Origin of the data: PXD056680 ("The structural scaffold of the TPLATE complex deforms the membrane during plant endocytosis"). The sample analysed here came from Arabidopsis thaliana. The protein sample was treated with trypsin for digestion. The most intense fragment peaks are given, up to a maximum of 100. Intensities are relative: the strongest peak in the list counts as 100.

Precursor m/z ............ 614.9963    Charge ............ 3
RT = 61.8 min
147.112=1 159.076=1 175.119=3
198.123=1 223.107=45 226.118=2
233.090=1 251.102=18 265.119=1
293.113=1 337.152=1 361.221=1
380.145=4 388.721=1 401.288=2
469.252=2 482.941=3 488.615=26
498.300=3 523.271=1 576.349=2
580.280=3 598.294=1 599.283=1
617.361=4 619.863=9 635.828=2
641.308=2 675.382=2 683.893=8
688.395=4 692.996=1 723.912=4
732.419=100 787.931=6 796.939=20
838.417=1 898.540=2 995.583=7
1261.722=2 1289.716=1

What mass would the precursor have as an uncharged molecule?
1841.967 Da, where the mass equals 3 times (m/z − 1.00728).

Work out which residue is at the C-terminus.
That is arginine (R).

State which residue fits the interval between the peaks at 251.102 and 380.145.
That is a gap of 129.043, so it matches glutamate (E) (residue mass 129.043).

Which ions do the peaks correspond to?
732.419	y13^2
223.107	a2
488.615	y13^3
796.939	y14^2
251.102	b2
619.863	y11^2
683.893	y12^2
995.583	y9
787.931	y14-18^2
688.395	y6
617.361	y5
380.145	b3
723.912	y13-17^2
175.119	y1
498.300	y9^2
675.382	y12-17^2
401.288	y3
226.118	int. PQ
469.252	int. PQSR
898.540	y8
576.349	y10^2
293.113	int. YE
265.119	int. YE-28
233.090	b2-18
198.123	int. PQ-28
159.076	int. AS

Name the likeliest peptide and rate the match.
- SYEPQSRPPLASELLR: secure